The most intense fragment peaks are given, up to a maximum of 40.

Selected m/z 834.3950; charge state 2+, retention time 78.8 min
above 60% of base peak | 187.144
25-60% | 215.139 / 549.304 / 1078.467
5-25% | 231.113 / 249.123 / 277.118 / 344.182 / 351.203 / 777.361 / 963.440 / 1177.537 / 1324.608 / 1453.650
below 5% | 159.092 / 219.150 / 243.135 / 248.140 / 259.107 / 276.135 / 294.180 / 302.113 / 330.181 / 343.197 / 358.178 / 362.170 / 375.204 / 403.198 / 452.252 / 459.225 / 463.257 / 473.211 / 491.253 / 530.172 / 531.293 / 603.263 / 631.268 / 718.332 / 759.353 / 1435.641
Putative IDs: {"TIQ[+0.9840]FVDWC[+125.0477]PTGFK": 0.90}
Measured neutral mass: 1666.775 Da
Labelled peaks: y2 (294.180), y3 (351.203), y4 (452.252), y5 (549.304), y6 (777.361), y7 (963.440), y8 (1078.467), y9 (1177.537), y10 (1324.608), y11 (1453.650), b2 (215.139), b3 (344.182), b4 (491.253), y5-H2O (531.293), y6-H2O (759.353), y11-H2O (1435.641), a2 (187.144), a4 (463.257), internal IQ[+0.9840] (243.135), internal Q[+0.9840]F-CO (249.123), internal Q[+0.9840]F (277.118), internal DW (302.113), internal FVD (362.170), internal PTGF (403.198), internal DWC[+125.0477] (530.172), W immonium (159.092)

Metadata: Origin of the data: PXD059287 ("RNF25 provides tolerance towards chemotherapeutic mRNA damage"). Derived from Homo sapiens. SILAC HAP1 lysates (RIPA, 500 mM NaCl, sonication) pooled 1:1:1, acetone precipitated, trypsin digested; diGly antibody or TiO2 enrichment, SCX fractionation, StageTips; nanoLC C18 55 cm, DDA top15 HCD on Orbitrap. Recorded for this sample: strain: HAP1; material: cells; dose: 5 µM; time: 4 hours; extract: diGly (ubiquitin remnant) peptide enrichment. Protein digestion was performed with trypsin. Recorded with HCD fragmentation (instrument: Q Exactive Plus).